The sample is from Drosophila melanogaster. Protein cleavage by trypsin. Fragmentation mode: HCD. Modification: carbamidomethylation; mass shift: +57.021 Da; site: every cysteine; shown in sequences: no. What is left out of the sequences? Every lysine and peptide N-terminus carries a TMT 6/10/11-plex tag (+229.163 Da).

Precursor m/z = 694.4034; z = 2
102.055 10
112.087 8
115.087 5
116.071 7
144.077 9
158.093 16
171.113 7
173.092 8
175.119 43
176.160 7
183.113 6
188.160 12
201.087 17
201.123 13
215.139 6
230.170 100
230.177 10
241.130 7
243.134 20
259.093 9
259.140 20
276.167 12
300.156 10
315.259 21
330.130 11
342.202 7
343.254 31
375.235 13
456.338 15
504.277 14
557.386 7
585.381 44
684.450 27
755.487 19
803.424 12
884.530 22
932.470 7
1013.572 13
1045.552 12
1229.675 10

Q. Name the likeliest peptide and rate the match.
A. LLEVAEEVTR [high]

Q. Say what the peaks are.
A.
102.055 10 immonium E
112.087 8 immonium R-NH3
115.087 5 none
116.071 7 none
144.077 9 none
158.093 16 y1-NH3
171.113 7 internal VA
173.092 8 internal AE-CO
175.119 43 y1
176.160 7 none
183.113 6 internal VT-H2O
188.160 12 none
201.087 17 internal AE
201.123 13 internal VT
215.139 6 internal LE-CO
230.170 100 intact tag
230.177 10 none
241.130 7 none
243.134 20 internal LE
259.093 9 internal EE
259.140 20 y2-NH3
276.167 12 y2
300.156 10 internal EVA
315.259 21 a1
330.130 11 internal AEE
342.202 7 internal LEV
343.254 31 b1
375.235 13 y3
456.338 15 b2
504.277 14 y4
557.386 7 a3
585.381 44 b3
684.450 27 b4
755.487 19 b5
803.424 12 y7
884.530 22 b6
932.470 7 y8
1013.572 13 b7
1045.552 12 y9
1229.675 10 none

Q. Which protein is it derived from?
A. RNA polymerase II transcriptional coactivator (Ssb-c31a, Q9VLR5), residues 97 to 106.

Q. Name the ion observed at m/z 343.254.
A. That's b1 at m/z 343.254, in other words the first residue (L), charge 1+.

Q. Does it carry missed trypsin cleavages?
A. Zero missed sites.

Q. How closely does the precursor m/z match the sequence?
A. Since the calculated m/z is 694.4033, the error works out to +0.1 ppm.